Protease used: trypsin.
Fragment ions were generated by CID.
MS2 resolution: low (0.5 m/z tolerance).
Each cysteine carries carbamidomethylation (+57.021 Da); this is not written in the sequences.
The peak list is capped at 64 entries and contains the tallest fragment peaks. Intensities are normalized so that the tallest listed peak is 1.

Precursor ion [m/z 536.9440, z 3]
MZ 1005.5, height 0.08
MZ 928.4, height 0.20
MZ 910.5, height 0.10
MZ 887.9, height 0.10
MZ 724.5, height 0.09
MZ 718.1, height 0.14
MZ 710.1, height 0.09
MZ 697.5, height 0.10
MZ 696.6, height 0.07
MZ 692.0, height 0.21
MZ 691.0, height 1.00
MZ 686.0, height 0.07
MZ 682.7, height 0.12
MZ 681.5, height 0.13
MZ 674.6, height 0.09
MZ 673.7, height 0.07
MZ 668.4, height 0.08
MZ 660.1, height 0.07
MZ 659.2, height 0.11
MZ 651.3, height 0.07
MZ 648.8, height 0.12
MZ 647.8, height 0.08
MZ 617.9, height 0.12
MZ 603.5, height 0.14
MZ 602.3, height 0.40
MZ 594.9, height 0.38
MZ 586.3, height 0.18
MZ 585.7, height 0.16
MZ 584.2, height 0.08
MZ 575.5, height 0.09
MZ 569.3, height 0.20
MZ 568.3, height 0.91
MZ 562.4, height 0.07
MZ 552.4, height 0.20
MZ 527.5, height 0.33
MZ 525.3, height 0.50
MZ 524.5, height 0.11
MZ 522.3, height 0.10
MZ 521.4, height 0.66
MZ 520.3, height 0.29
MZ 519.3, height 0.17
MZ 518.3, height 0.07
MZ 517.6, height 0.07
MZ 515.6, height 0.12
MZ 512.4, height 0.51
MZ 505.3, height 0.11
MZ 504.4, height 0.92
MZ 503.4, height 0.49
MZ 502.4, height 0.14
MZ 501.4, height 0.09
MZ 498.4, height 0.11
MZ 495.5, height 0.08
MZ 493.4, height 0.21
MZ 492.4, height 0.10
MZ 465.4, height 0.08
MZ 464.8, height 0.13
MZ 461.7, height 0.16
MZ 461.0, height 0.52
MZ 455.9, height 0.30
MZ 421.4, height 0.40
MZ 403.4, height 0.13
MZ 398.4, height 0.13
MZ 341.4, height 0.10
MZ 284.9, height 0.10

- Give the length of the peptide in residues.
  It has 13 residues.

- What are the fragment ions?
  y3 +FVR = 421.4; y4 +F = 568.3; y4^2 = 284.9; y5 +L = 681.5; y7 +ND = 910.5; y8^2 +P = 504.4; b4 = 501.4; b5 +T = 602.3; b8 +PND = 928.4; b8^2 = 464.8; b9^2 +L = 521.4; b10^2 +F = 594.9; b11^2 +F = 668.4; b12^2 +V = 718.1; b5-H2O = 584.2; b9-H2O^2 = 512.4; b6-H2O^2 or y5^2 = 341.4; y7^2 or b8-H2O^2 = 455.9; y4 isotope = 569.3; b5 isotope = 603.5

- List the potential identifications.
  {"HSYLTPNDLFFVR": 0.99}

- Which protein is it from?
  sulfite oxidase (CGI_10026671, K1RFW1), residues 183 to 195 (not unique: other genes encoding it, 3).

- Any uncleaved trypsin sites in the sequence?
  There are none.

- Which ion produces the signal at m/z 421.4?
  At m/z 421.4: y3, corresponding to the last 3 residues (FVR), charge 1+.